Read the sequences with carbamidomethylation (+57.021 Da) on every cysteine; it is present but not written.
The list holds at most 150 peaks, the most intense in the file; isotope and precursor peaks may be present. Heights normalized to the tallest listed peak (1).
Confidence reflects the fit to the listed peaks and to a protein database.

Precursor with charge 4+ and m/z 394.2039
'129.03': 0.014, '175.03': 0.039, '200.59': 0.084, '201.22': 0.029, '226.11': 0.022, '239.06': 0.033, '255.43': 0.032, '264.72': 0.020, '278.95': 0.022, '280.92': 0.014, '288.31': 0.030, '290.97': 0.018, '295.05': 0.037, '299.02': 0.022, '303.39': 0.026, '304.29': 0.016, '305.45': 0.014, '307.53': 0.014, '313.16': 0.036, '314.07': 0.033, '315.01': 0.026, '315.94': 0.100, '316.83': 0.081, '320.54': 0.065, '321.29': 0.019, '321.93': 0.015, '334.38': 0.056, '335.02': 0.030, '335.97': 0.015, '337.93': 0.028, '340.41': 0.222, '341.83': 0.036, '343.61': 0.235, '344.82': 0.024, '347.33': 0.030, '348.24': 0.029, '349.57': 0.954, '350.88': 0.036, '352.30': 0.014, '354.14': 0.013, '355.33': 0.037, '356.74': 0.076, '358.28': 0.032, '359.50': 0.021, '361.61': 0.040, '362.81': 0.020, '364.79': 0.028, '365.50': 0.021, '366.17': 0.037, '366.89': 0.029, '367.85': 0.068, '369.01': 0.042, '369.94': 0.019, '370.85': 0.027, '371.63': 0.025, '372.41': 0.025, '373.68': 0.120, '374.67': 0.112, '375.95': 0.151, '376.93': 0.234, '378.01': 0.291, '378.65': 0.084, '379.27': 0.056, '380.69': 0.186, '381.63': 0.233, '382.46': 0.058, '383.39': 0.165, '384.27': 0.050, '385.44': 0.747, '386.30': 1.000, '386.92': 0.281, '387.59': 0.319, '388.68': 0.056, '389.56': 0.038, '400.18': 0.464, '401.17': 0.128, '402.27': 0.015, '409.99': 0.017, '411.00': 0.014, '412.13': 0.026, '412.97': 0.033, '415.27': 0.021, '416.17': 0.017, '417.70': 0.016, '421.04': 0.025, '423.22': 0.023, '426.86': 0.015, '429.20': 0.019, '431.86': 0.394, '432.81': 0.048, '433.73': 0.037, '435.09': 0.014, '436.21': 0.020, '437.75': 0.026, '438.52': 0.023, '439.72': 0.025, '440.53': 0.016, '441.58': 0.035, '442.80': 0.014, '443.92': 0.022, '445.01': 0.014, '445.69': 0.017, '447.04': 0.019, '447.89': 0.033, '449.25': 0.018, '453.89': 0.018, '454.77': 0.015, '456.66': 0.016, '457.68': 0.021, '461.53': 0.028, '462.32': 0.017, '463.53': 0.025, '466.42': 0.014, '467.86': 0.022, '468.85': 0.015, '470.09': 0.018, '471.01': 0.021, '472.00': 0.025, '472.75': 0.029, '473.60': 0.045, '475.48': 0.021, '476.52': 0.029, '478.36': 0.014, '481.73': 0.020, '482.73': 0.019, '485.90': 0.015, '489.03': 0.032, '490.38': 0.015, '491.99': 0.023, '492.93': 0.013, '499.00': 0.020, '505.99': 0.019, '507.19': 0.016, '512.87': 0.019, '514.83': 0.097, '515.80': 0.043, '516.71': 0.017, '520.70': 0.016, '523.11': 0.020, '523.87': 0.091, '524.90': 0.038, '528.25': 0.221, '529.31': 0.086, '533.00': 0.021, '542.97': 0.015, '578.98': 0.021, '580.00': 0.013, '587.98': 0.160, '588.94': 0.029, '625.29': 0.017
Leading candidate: HRSQPQQPSQPQR, high, 99%
Modified residues: none
Theoretical neutral mass: 1572.7869 Da
Precursor mass error: -0.3 ppm
Matched intensity: 26%
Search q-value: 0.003
Neutral mass: 1572.786 Da
Specificity: one end was not made by the enzyme
Annotation:
ion	m/z
b9(3+)	349.57
y3	400.18
b7(2+)	431.86
y4	528.25
b10(2+)	587.98
y3 13C	401.17
b9-H2O(2+)	514.83
b9(2+)	523.87
y4 13C	529.31
y3(2+)	200.59

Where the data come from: The sample: run type: standard; material: synthetic tryptic peptide pool. The instrument was Orbitrap Fusion ETD, and the fragmentation method was CID. The fragment scans are low resolution (about ±0.5 m/z). Source: synthetic peptides.